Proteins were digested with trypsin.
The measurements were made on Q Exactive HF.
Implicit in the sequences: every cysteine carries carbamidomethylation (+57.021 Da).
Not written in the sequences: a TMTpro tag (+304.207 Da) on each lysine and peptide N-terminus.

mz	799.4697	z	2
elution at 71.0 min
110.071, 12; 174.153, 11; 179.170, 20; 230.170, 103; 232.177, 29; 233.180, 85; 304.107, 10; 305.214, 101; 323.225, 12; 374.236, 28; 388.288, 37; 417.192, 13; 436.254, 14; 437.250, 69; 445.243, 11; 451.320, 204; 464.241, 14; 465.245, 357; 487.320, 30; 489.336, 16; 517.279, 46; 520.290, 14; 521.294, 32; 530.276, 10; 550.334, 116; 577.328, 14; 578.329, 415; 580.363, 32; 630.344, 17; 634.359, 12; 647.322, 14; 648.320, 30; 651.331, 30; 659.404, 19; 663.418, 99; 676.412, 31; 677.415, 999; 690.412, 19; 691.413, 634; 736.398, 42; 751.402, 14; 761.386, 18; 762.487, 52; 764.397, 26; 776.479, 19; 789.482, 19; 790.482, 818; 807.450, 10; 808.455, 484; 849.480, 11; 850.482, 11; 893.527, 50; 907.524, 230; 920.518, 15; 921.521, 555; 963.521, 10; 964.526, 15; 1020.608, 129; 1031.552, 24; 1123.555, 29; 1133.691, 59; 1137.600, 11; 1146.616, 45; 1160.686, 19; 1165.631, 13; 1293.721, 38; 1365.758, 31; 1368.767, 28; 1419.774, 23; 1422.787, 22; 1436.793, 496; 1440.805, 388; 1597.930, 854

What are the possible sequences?
CIIVMPEK
Confidence: 0.99
Not ruled out: none

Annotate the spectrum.
y1 (451.32), y2 (580.36), y3 (677.42), y4 (808.46), y5 (907.52), y6 (1020.61), y7 (1133.69), b1 (465.25), b2 (578.33), b3 (691.41), b4 (790.48), b5 (921.52), y3-H2O (659.40), a1 (437.25), a2 (550.33), a3 (663.42), a4 (762.49), a5 (893.53), parent (1597.93), intact tag (305.21)